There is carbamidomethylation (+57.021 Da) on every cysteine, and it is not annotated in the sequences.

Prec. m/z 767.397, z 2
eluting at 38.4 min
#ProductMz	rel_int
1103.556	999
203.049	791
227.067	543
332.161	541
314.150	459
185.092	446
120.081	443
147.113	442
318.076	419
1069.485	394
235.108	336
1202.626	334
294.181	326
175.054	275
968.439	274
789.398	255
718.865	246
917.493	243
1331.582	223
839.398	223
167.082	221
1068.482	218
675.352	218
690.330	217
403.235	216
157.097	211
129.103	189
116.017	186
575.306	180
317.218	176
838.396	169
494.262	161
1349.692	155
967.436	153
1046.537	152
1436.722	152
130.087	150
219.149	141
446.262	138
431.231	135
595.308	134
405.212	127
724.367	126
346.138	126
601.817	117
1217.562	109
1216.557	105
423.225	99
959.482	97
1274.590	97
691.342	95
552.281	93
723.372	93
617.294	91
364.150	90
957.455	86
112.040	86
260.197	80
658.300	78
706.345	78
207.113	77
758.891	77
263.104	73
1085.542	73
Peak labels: 147.113 -> y1, 260.197 -> y2, 317.218 -> y3, 446.262 -> y4, 575.306 -> y5, 690.330 -> y6, 789.398 -> y7, 917.493 -> y8, 1046.537 -> y9, 1103.556 -> y10, 552.281 -> y10(2+), 1202.626 -> y11, 601.817 -> y11(2+), 1349.692 -> y12, 675.352 -> y12(2+), 1436.722 -> y13, 718.865 -> y13(2+), 185.092 -> b2, 332.161 -> b3, 431.231 -> b4, 617.294 -> b6, 959.482 -> b9, 1217.562 -> b11, 1274.590 -> b12, 129.103 -> y1-H2O, 130.087 -> y1-NH3, 1085.542 -> y10-H2O, 167.082 -> b2-H2O, 314.150 -> b3-H2O, 157.097 -> a2, 403.235 -> a4, 207.113 -> SF-CO internal, 235.108 -> SF internal, 120.081 -> imm(F)
Proposed peptide: PSFVGEKVDEEGLK
Chance of being right: 0.99
Could also be: nothing close
Formula: C68H108N16O24 | Theoretical neutral mass: 1532.7722 Da | Bond coverage: 13 of 13 | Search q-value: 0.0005 | Observed mass: 1532.779 Da | Order not shown by the fragments: none

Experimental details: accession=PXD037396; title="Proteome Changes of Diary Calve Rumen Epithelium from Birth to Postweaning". Origin (species): Bos taurus. Enzyme: trypsin. Data were collected with HCD fragmentation on Q Exactive HF.